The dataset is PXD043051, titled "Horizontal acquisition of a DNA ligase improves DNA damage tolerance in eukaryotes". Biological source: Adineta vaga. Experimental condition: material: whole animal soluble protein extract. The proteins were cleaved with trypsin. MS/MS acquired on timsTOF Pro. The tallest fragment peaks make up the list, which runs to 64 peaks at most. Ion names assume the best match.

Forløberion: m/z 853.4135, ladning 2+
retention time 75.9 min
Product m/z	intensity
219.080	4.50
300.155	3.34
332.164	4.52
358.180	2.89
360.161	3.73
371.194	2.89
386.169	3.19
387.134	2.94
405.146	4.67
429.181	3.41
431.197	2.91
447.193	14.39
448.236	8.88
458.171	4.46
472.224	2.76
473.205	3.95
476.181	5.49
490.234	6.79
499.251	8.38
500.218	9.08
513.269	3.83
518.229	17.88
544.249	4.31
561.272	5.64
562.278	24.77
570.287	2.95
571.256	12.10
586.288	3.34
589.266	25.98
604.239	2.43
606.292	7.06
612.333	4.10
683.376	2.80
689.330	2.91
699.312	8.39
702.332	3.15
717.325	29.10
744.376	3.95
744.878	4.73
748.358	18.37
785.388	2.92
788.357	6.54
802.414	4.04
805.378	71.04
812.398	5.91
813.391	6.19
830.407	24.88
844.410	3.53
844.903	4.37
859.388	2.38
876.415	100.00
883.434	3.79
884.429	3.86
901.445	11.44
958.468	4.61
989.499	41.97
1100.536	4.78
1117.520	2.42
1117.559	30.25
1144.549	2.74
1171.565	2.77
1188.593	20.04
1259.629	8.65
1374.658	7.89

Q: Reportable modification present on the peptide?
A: Yes, oxidation on M2 and carbamidomethylation on C13.

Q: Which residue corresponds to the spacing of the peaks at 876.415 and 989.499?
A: Gap 113.084: leucine or isoleucine (L/I), residue mass 113.084.

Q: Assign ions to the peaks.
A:
448.24 → y3
562.28 → y4
748.36 → y5
805.38 → y6
876.42 → y7
989.50 → y8
1117.56 → y9
1188.59 → y10
1259.63 → y11
1374.66 → y12
744.38 → y13(2+)
219.08 → b2
332.16 → b3
447.19 → b4
518.23 → b5
589.27 → b6
717.33 → b7
830.41 → b8
901.45 → b9
958.47 → b10
1144.55 → b11
788.36 → y6-NH3
859.39 → y7-NH3
1100.54 → y9-NH3
1171.57 → y10-NH3
586.29 → y10-NH3(2+)
429.18 → b4-H2O
500.22 → b5-H2O
571.26 → b6-H2O
699.31 → b7-H2O
812.40 → b8-H2O
883.43 → b9-H2O
490.23 → a5
561.27 → a6
689.33 → a7
802.41 → a8
844.41 → prec-H2O(2+)
844.90 → prec-NH3(2+)
300.16 → internal-LDA
371.19 → internal-LDAA
386.17 → internal-DAAQ
744.88 → y13(2+)+i

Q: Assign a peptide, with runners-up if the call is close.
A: AM[+15.9949]LDAAQIAGWNC[+57.0215]LR
Reliability: firm

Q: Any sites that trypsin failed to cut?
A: There are none.

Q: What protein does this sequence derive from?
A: Uncharacterized protein (EDS130_LOCUS3337, A0A813QQ19, Adineta ricciae), residues 155 to 169; it is shared, with other genes numbering 2.